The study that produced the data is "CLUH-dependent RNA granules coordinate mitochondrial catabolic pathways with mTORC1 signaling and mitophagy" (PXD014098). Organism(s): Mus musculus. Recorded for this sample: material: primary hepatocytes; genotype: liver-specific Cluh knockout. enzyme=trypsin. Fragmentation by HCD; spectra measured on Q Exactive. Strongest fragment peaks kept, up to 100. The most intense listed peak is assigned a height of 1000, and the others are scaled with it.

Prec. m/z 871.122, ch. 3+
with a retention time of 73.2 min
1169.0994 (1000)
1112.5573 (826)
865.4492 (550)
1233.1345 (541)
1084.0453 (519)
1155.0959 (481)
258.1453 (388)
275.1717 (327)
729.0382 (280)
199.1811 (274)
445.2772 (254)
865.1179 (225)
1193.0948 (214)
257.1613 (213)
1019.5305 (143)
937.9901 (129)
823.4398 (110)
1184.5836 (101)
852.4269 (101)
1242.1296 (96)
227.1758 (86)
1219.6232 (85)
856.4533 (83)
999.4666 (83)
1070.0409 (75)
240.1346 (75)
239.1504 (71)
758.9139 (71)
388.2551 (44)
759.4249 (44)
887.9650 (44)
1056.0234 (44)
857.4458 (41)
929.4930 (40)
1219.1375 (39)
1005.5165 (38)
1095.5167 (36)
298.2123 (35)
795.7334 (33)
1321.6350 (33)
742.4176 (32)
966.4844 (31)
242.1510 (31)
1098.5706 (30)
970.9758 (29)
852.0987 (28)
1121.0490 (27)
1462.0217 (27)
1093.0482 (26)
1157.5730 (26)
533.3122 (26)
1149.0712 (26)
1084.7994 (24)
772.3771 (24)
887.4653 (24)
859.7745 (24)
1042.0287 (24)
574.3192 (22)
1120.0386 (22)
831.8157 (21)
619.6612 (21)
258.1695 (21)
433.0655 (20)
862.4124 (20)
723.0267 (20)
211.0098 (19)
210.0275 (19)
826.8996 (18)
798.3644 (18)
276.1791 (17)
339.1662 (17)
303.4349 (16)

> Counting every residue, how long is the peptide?
Peptide length = 24 residues.

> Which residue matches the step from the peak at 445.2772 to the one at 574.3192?
The gap equals 129.0420 and corresponds to glutamate (E), which has a residue mass of 129.0426.

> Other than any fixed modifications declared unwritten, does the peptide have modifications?
Modifications to report: none.

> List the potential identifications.
- LIAEGTAPRRPQPEEGATYEGIQK 0.99

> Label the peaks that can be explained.
199.1811 → a2
227.1758 → b2
242.1510 → internal-IQ
257.1613 → y2-18
258.1453 → y2-17
275.1717 → y2
298.2123 → b3
388.2551 → y3
445.2772 → y4
533.3122 → b10(2+)
574.3192 → y5
758.9139 → b14(2+)
795.7334 → y22(3+)
823.4398 → b15(2+)
865.1179 → precursor-18(3+)
865.4492 → precursor-17(3+)
887.4653 → b17(2+)
887.9650 → b17(2+) isotope
937.9901 → b18(2+)
966.4844 → y9
1005.5165 → y18-17(2+)
1019.5305 → b19(2+)
1056.0234 → y19-17(2+)
1084.0453 → b20(2+)
1093.0482 → y20(2+)
1112.5573 → b21(2+)
1149.0712 → y21-17(2+)
1157.5730 → y21(2+)
1169.0994 → b22(2+)
1184.5836 → y22-17(2+)
1193.0948 → y22(2+)
1233.1345 → b23(2+)
1321.6350 → y12